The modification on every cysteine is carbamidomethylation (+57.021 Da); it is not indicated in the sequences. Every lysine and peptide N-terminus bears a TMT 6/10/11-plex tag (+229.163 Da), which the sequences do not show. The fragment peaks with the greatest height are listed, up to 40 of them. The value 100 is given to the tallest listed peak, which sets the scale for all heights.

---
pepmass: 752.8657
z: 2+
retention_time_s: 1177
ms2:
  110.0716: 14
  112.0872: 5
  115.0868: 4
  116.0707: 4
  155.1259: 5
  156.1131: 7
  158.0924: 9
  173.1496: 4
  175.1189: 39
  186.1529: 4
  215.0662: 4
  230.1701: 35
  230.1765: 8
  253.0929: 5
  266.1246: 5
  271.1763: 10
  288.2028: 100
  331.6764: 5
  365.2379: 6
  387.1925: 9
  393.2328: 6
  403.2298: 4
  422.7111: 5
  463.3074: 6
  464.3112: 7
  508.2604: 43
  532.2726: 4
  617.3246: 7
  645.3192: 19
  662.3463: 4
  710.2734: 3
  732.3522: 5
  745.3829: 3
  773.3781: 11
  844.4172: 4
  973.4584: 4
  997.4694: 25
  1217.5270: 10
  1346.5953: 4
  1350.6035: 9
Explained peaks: {"175.1189": "y1", "288.2028": "y2", "403.2298": "y3", "532.2726": "y4", "732.3522": "y6", "997.4694": "y8", "393.2328": "b1", "508.2604": "b2", "645.3192": "b3", "773.3781": "b4", "844.4172": "b5", "422.7111": "b5++", "973.4584": "b6", "1217.5270": "b8", "158.0924": "y1-NH3", "271.1763": "y2-NH3", "365.2379": "a1", "617.3246": "a3", "745.3829": "a4", "253.0929": "internal-DH", "266.1246": "internal-HQ", "110.0716": "imm(H)", "112.0872": "imm(R-NH3)", "230.1701": "tag ion"}
Assignment: YDHQAEEDLR
How sure: 99%
Other candidates: -
Calculated monoisotopic mass: 1503.7157 Da
Precursor error: +0.8 ppm
Explained intensity: 81%
Source protein: Calponin-3 (CNN3, Q15417)
Protein positions: 24-33
Protein's organism: Homo sapiens

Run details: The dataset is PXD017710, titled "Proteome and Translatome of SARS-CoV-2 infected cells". Organism: Homo sapiens. Sample conditions: run type: fraction series; material: cells; fraction: 1. The protease here was trypsin. Which instrument and fragmentation? Q Exactive HF and HCD.